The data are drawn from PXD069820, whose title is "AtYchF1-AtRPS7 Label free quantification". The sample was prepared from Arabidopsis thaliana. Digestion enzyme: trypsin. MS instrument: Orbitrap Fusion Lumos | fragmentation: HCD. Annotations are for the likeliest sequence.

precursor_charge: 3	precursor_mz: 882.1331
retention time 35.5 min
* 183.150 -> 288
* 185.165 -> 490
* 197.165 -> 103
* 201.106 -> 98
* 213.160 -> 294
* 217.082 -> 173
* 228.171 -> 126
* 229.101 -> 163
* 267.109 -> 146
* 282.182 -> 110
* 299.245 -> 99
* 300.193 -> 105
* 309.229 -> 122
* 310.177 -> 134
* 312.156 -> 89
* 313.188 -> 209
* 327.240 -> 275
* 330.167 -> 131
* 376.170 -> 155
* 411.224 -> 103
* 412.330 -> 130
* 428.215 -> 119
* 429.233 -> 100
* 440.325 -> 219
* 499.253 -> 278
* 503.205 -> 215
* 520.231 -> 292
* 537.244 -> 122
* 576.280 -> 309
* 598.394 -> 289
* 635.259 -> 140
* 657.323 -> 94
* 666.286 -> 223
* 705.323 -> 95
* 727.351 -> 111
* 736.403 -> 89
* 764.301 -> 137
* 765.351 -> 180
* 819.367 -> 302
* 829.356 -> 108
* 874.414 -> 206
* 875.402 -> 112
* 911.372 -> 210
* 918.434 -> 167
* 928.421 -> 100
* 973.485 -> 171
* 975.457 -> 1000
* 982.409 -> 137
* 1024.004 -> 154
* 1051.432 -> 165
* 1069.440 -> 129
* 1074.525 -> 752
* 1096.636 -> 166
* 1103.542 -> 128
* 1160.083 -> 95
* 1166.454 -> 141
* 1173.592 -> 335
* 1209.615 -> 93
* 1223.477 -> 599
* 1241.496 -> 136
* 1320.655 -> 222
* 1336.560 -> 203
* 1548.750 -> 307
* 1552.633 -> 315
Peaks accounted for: 228.171 (b2); 282.182 (internal-VIS-H2O); 299.245 (a3); 300.193 (internal-VIS); 309.229 (b3-H2O); 310.177 (y2); 313.188 (internal-PSK); 327.240 (b3); 376.170 (internal-PMF); 412.330 (a4); 428.215 (internal-PSKD); 440.325 (b4); 499.253 (internal-PSKDA); 576.280 (y4); 598.394 (b6); 705.323 (y5); 736.403 (b14^2+); 819.367 (y6); 918.434 (y7); 975.457 (y8); 1024.004 (y18^2+); 1074.525 (y9); 1096.636 (b11); 1173.592 (y10); 1320.655 (y11); 1548.750 (y13)
Candidates:
#1 KVVISAPSKDAPMFVVGVNEHEYK: very high
Molecular formula: C120H190N30O35S
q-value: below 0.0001
Measured neutral mass: 2643.377 Da